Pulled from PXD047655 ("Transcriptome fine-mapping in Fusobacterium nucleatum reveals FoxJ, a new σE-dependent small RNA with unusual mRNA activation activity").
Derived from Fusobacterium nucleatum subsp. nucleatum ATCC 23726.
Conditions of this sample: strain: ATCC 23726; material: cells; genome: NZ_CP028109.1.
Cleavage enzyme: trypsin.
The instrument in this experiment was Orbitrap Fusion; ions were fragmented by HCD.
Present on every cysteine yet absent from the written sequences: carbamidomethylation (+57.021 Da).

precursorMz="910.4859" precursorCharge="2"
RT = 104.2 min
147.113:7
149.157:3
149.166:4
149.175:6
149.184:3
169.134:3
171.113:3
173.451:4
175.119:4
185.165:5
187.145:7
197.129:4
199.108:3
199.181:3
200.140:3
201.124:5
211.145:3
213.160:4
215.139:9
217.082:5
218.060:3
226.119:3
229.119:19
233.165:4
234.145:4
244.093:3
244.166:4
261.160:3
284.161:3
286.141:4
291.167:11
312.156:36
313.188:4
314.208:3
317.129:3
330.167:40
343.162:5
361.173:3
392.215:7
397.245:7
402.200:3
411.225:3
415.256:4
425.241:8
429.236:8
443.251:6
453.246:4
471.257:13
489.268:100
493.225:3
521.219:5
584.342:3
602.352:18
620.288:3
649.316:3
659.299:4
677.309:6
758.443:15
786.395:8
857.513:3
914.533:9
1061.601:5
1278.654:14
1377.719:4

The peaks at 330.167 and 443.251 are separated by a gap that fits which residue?
The residue matching the gap of 113.084 is leucine or isoleucine (L/I), residue mass 113.084.

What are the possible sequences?
IDTLVGCFGVGVIPTGSK
Chance of being right: 0.99

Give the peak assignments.
y_1 at 147.11, PT-CO internal at 171.11, LV-CO internal at 185.17, TL-CO internal at 187.15, TL-H2O internal at 197.13, PT internal at 199.11, a_2 at 201.12, IP internal at 211.15, LV internal at 213.16, TL internal at 215.14, DT internal at 217.08, GC internal at 218.06, b_2 at 229.12, y_2 at 234.15, y_3 at 291.17, b_3-H2O at 312.16, GVGV internal at 313.19, TLV internal at 314.21, VGC internal at 317.13, b_3 at 330.17, PTGS internal at 343.16, y_4 at 392.22, a_4 at 415.26, b_4-H2O at 425.24, DTLV internal at 429.24, b_4 at 443.25, y_5-H2O at 471.26, y_5 at 489.27, y_6-H2O at 584.34, y_6 at 602.35, y_8 at 758.44, y_9 at 857.51, y_10 at 914.53, y_11 at 1061.60, y_13 at 1278.65, y_14 at 1377.72

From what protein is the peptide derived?
Glycine--tRNA ligase beta subunit (glyS, Q8RH44), residues 454 to 471.

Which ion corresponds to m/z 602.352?
That peak, m/z 602.352, is y_6: the last 6 residues (IPTGSK), charge 1+.